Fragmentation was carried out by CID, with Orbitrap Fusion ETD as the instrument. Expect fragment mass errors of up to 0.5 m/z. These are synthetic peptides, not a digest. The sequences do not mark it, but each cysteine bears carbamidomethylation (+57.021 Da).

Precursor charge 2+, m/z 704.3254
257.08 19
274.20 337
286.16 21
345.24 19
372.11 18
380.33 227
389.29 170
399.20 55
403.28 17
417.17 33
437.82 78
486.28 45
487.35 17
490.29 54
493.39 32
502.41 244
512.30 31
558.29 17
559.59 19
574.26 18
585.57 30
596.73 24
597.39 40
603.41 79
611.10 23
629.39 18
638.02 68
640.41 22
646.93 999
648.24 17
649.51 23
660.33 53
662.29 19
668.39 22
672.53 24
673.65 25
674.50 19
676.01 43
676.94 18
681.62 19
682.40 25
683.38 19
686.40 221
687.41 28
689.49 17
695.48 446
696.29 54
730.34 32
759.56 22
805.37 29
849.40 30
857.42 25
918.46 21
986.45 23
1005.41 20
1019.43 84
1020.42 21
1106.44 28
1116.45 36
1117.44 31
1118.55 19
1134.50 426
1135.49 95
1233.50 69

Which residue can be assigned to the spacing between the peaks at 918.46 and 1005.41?
With a residue mass of 87.03, serine (S) matches the gap of 86.95.

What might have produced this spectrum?
  DSSDEDRISEVR 99%

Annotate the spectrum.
[(274.20, "y2"), (380.33, "y6 2+"), (403.28, "y3"), (437.82, "y7 2+"), (490.29, "y4"), (502.41, "y8 2+"), (603.41, "y5"), (646.93, "y11 2+"), (695.48, "precursor-H2O 2+"), (759.56, "y6"), (805.37, "b7"), (857.42, "y7-NH3"), (918.46, "b8"), (986.45, "y8-NH3"), (1005.41, "b9"), (1106.44, "a10"), (1116.45, "b10-H2O"), (1134.50, "b10"), (1135.49, "b10 13C"), (1233.50, "b11")]

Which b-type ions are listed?
b7, b8, b9, b10 and b11.

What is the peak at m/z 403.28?
That's y3 at m/z 403.28, in other words the last 3 residues (EVR), charge 1+.

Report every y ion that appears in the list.
y2, y3, y4, y5, y6, y7, y8 and y11.

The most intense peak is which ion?
Ion: y11 2+. m/z: 646.93. Corresponds to the last 11 residues (SSDEDRISEVR), charge 2+.